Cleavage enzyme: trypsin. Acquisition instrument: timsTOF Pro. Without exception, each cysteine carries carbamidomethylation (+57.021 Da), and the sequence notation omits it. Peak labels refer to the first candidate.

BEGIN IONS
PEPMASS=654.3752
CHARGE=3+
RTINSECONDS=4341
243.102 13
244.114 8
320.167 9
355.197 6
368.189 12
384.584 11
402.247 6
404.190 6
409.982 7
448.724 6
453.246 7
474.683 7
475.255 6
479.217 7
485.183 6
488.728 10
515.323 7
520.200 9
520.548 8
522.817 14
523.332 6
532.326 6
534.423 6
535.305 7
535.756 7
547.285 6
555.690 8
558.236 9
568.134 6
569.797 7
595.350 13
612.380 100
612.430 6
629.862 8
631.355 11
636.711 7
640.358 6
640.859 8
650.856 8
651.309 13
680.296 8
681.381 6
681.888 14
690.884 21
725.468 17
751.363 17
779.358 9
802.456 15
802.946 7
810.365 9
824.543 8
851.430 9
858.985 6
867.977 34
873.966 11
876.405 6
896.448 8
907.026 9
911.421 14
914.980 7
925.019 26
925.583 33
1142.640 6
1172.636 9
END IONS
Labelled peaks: 402.25 -> y3; 515.32 -> y4; 522.82 -> y9-18^2; 595.35 -> y5-17; 612.38 -> y5; 631.36 -> y11-17^2; 681.38 -> y12-18^2; 725.47 -> y6; 802.46 -> y14-17^2; 824.54 -> y7; 858.99 -> y15-18^2; 867.98 -> y15^2; 925.58 -> y8
Best hit: LLNQLTTDHTVIPLINR (prob. 90%)
PTMs: none; Elemental formula: C87H149N25O26; Calculated mass: 1960.1106 Da; Precursor mass error: -3.5 ppm; Order not fixed by the main ion series: N3-H9, I15-R17